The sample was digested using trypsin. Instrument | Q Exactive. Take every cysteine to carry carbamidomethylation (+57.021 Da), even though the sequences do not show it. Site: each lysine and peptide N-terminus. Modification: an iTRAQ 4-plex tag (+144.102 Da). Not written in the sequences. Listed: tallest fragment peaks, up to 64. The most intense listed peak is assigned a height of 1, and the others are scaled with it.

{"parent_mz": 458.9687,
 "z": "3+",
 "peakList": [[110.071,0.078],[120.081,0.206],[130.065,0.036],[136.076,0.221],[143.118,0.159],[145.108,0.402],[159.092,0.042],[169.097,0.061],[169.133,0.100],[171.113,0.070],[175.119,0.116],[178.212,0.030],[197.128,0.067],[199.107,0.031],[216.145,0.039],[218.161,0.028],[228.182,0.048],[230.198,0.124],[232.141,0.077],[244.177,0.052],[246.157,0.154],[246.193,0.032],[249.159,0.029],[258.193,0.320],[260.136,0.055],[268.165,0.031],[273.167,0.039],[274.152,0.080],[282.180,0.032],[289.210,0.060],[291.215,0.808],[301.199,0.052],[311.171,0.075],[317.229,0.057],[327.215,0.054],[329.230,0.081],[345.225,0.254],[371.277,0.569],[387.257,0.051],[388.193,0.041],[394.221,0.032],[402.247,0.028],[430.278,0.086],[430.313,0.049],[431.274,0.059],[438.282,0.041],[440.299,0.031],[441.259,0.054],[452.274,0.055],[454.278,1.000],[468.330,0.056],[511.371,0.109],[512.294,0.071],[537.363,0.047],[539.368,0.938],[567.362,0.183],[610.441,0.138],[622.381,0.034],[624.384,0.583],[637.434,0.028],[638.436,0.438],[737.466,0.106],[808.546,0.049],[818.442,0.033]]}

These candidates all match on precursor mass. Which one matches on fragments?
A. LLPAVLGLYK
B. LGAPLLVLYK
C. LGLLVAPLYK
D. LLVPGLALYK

LLPAVLGLYK, labeled A. A count of matched b and y ions gives 11 for A, 5 for B, 5 for C and 6 for D.

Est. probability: 0.99
What each peak is: y2 = 454.278 | b4 = 539.368 | y1 = 291.215 | y4 = 624.384 | b2 = 371.277 | b5 = 638.436 | cleaved tag = 145.108 | b1 = 258.193 | imm(Y) = 136.076 | y3 = 567.362 | internal-AV-CO = 143.118 | a5 = 610.441 | a1 = 230.198 | a4 = 511.371 | y5 = 737.466 | internal-AV = 171.113 | internal-PA = 169.097 | b3 = 468.330 | b7 = 808.546 | internal-LPA = 282.180 | internal-PAV = 268.165